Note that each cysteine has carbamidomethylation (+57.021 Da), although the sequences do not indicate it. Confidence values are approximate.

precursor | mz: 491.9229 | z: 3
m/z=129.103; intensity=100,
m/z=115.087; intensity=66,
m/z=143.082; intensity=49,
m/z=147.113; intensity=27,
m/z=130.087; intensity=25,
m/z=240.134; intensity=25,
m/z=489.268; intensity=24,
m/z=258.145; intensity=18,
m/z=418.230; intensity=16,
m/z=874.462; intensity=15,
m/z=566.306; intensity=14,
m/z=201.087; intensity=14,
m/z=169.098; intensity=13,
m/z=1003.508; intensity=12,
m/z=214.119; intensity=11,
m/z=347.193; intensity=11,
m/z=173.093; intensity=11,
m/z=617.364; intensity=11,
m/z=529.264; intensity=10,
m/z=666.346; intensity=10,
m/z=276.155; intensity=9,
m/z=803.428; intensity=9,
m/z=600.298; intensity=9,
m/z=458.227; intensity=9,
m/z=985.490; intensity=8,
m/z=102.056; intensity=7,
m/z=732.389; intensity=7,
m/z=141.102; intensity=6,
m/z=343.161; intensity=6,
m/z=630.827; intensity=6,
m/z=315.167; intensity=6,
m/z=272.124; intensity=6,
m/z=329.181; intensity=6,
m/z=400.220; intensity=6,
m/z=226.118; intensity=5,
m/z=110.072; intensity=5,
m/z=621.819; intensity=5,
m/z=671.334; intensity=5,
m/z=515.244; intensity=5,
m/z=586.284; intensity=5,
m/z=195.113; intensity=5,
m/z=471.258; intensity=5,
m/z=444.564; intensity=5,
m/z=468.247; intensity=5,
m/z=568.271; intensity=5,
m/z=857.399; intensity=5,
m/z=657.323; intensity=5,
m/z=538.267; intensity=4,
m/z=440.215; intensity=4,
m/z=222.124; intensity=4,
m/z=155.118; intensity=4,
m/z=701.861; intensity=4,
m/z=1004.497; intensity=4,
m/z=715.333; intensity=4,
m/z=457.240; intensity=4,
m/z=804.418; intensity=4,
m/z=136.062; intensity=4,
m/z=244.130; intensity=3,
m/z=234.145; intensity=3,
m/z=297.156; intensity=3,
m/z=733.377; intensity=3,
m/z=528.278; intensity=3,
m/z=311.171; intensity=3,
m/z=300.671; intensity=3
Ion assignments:
102.056	imm E
115.087	a(2)
129.103	y(1)-H2O
130.087	y(1)-NH3
143.082	b(2)
147.113	y(1)
173.093	int AE-CO
201.087	int AE
214.119	b(3)
244.130	int DK
258.145	y(2)-H2O
272.124	int AAE
276.155	y(2)
300.671	y(6)-NH3++
315.167	a(4)
329.181	y(3)-H2O
343.161	b(4)
347.193	y(3)
400.220	y(4)-H2O
418.230	y(4)
444.564	y(13)+++
458.227	int AEKE
468.247	y(14)+++
471.258	b(5)
489.268	y(5)
566.306	y(11)++
600.298	b(6)
617.364	y(6)
621.819	y(12)-H2O++
630.827	y(12)++
666.346	y(13)++
671.334	b(7)
701.861	y(14)++
732.389	y(7)
803.428	y(8)
857.399	b(9)
874.462	y(9)
985.490	b(10)
1003.508	y(10)
What it could be:
  AAAEKEAADKAAAEK (99%)
Formula: C61H104N18O24 | Theoretical neutral mass: 1472.7471 Da | Explained intensity: 80% | Backbone bonds with an ion: 14 of 14 | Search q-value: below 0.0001 | Protein match: MIF4G domain-containing protein (NCU07868, U9WGE0) | Species: Neurospora crassa | Order not shown by the fragments: none

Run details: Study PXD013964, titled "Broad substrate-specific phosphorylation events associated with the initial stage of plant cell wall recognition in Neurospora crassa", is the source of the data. Organism of origin: Neurospora crassa. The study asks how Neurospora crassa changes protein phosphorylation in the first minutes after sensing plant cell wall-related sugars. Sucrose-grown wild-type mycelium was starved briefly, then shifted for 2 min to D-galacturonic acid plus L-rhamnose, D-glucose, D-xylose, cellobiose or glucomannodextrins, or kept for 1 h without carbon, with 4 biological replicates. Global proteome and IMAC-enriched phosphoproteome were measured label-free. The sample: strain: FGSC 2489; genotype: wild type; medium: Vogel's salts, pre-grown on 2% sucrose; treatment: D-galacturonic acid + L-rhamnose; dose: 1 mM each; time: 2 minute. Digest: trypsin. The spectra were recorded on Q Exactive.